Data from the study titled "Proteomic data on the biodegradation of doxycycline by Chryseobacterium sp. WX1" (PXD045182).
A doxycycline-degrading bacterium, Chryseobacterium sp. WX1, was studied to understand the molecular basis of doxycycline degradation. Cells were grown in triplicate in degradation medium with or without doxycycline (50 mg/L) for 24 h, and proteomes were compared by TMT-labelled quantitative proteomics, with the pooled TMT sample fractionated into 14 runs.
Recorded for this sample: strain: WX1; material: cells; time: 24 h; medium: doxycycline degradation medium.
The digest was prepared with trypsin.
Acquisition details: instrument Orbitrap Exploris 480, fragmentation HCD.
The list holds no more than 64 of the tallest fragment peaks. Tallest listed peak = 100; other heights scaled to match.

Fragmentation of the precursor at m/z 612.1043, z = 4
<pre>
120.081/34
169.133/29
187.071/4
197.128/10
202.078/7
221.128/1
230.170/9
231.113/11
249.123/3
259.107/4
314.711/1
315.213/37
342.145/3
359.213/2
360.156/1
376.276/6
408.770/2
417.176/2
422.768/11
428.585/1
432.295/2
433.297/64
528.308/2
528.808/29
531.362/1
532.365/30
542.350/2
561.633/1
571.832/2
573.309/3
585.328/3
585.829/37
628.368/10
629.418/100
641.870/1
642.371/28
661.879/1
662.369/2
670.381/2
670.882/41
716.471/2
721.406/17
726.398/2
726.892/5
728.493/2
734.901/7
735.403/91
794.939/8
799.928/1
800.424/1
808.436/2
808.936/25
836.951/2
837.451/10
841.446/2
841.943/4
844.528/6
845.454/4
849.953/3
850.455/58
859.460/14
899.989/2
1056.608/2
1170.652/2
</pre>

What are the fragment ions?
y1 (376.276), y2 (433.297), y3 (532.365), y4 (629.418), y4^2 (315.213), y5 (728.493), b1 (359.213), b2 (716.471), b3 (844.528), b3^2 (422.768), b5 (1056.608), b5^2 (528.808), b6 (1170.652), b6^2 (585.829), b7^2 (642.371), b8^2 (670.882), b9^2 (735.403), b10^2 (808.936), b11^2 (859.460), b8-H2O^2 (661.879), b8-NH3^2 (662.369), b9-H2O^2 (726.398), b9-NH3^2 (726.892), b10-H2O^2 (799.928), b10-NH3^2 (800.424), b11-H2O^2 (850.455), b12-H2O^2 (899.989), int VP-CO (169.133), int GE (187.071), int VP (197.128), int FT-CO (221.128), int FT-H2O (231.113), int FT (249.123), immonium F (120.081), intact tag (230.170)

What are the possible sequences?
(tmt)-EK(tmt)QPDNLGEFTVPVGK(tmt)
Estimated confidence: almost certain
Other candidates: -